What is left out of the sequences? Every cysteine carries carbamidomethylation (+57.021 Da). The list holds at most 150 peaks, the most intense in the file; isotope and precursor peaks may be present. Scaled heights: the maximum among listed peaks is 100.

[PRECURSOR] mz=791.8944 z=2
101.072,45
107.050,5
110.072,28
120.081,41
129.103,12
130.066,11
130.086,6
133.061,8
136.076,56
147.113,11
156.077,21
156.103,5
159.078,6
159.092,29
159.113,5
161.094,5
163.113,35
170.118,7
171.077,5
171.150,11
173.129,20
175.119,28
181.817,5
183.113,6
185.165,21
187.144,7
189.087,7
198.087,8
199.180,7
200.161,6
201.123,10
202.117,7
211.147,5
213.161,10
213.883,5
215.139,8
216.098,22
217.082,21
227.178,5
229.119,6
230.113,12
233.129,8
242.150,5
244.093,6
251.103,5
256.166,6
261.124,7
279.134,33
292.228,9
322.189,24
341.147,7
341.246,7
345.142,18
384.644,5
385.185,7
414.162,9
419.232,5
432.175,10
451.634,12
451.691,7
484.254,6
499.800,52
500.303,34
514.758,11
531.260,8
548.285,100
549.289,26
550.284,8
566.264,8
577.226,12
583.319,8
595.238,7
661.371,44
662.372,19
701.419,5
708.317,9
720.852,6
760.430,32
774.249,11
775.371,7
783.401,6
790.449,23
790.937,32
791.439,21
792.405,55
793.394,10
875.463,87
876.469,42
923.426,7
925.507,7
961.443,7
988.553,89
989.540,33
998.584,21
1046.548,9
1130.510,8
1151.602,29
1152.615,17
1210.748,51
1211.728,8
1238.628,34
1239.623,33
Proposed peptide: TDQSYIDVLPEFR
Estimated probability: 99%
Close rivals: -
Modifications: none
Molecular formula: C71H107N17O24
Theoretical neutral mass: 1581.7675 Da
Cleavages seen: 10 of 12
Protein match: Hepatocyte growth factor receptor (MET, P08581)
Protein positions: 230-242
Protein's organism: Homo sapiens
Neutral mass: 1581.774 Da
Order not shown by the fragments: T1-D2, P10-E11
What each peak is: 101.072 is imm Q; 120.081 is imm F; 136.076 is imm Y; 175.119 is y1; 185.165 is internal VL-CO; 189.087 is a2; 198.087 is internal QS-H2O; 201.123 is internal ID-CO; 213.161 is internal VL; 216.098 is internal QS; 217.082 is b2; 229.119 is internal ID; 244.093 is internal DQ; 251.103 is internal SY; 322.189 is y2; 345.142 is b3; 414.162 is b4-H2O; 432.175 is b4; 531.260 is y4-NH3; 548.285 is y4; 549.289 is y4 13C; 577.226 is b5-H2O; 595.238 is b5; 661.371 is y5; 662.372 is y5 13C; 708.317 is b6; 760.430 is y6; 875.463 is y7; 876.469 is y7 13C; 988.553 is y8; 1151.602 is y9; 1152.615 is y9 13C; 1238.628 is y10; 1239.623 is y10 13C

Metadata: Sample source (organism): Homo sapiens. Recorded for this sample: extract: multidrug inhibitor bead kinase enrichment; method: 2 m monolithic silica-C18 column, Q Exactive. Ion dissociation was performed by HCD.